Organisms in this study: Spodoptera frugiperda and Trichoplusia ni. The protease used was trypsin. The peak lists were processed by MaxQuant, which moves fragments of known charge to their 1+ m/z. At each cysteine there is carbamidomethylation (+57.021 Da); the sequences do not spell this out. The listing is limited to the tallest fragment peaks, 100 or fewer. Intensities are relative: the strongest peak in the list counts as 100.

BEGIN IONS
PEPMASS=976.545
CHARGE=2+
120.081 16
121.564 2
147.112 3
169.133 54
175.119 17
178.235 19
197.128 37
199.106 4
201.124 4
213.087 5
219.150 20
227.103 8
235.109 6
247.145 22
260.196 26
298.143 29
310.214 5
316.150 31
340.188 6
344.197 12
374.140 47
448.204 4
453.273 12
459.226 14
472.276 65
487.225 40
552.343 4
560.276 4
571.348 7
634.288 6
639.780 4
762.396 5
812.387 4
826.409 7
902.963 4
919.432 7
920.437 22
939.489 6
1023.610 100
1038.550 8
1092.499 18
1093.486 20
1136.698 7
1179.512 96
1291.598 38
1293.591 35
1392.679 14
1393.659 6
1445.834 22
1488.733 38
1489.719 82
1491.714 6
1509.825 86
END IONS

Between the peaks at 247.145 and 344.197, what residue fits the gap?
Between the peaks lies a gap of 97.052, matching proline (P), for which the residue mass is 97.053.

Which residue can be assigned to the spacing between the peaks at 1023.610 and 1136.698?
The step is 113.088; leucine or isoleucine (L/I) has residue mass 113.084 and matches it.

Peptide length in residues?
It contains 17 residues.

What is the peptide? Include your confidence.
FVPVPEM(ox)IPELIVPDLK (near certain)

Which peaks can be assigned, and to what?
{"120.081": "imm. F", "147.112": "y1", "219.150": "a2", "247.145": "b2", "260.196": "y2", "310.214": "int. IVP", "340.188": "int. IPE", "344.197": "b3", "374.140": "int. PEM(ox)", "453.273": "int. IPEL", "472.276": "y4", "487.225": "int. PEM(ox)I", "552.343": "int. PELIV", "571.348": "y5", "1023.610": "y9", "1136.698": "y10", "1445.834": "y13-CH4SO", "1509.825": "y13"}

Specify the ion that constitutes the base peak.
m/z 1023.610 is labelled y9, which refers to the last 9 residues (PELIVPDLK), charge 1+.

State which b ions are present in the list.
b2 and b3.

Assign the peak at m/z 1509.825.
m/z 1509.825 is y13: the last 13 residues (PEMIPELIVPDLK), charge 1+.